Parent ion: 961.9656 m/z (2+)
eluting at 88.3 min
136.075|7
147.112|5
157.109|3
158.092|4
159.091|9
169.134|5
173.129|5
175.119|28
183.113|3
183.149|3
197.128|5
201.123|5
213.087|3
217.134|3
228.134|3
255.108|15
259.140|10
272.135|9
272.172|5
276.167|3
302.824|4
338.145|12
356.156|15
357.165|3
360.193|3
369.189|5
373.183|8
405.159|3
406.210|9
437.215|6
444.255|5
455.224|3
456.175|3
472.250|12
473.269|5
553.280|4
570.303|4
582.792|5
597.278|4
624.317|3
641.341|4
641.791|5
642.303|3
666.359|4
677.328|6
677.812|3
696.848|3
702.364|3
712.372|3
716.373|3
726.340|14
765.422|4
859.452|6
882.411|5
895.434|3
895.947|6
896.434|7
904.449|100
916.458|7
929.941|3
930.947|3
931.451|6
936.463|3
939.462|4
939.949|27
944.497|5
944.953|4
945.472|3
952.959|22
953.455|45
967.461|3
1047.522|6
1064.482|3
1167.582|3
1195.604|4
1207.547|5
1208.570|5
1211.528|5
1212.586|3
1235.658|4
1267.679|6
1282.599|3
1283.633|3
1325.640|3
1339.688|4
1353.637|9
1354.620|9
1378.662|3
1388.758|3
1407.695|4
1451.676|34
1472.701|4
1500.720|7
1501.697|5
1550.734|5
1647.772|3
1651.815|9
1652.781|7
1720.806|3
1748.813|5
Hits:
1) DRTVPFC[Carbamidomethyl]STFAAFFTR (confident)
Modified residues: carbamidomethylation on C7
Chemical formula: C88H127N23O24S
Calculated mass: 1921.9145 Da
Error: +1.1 ppm
Intensity explained: 67%
Backbone bonds with an ion: 13 of 15
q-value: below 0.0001
Species: Mus musculus
Precursor neutral mass: 1921.917 Da
Order not fixed by the main ion series: S8-T9
Identified fragments: y1 = 175.119, y2 = 276.167, y4 = 570.303, y5 = 641.341, y6 = 712.372, y7 = 859.452, y9 = 1047.522, y10 = 1207.547, y11 = 1354.620, y11^2 = 677.812, y12 = 1451.676, y12^2 = 726.340, y13 = 1550.734, y14 = 1651.815, y15^2 = 904.449, b2 = 272.135, b3 = 373.183, b4 = 472.250, b6 = 716.373, b9 = 1064.482, b10 = 1211.528, b11 = 1282.599, b11^2 = 641.791, b12 = 1353.637, b12^2 = 677.328, b14 = 1647.772, b15 = 1748.813, y1-18 = 157.109, y1-17 = 158.092, y2-17 = 259.140, y3-17 = 406.210, y4-17 = 553.280, y5-17 = 624.317, y15-18^2 = 895.434, y15-17^2 = 895.947, b2-17 = 255.108, b3-17 = 356.156, b4-17 = 455.224, b10-18^2 = 597.278, a4 = 444.255, a15 = 1720.806, precursor-18^2 = 952.959, precursor-17^2 = 953.455, internal VP-28 = 169.134, internal TV-28 = 173.129, internal TV-18 = 183.113, internal VP = 197.128, internal TV = 201.123, internal PFC[Carbamidomethyl] = 405.159, internal FAAF = 437.215

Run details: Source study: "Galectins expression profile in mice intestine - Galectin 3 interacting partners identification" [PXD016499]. Sample source (organism): Mus musculus. The enzyme used for digestion was trypsin. Spectra were acquired by HCD fragmentation.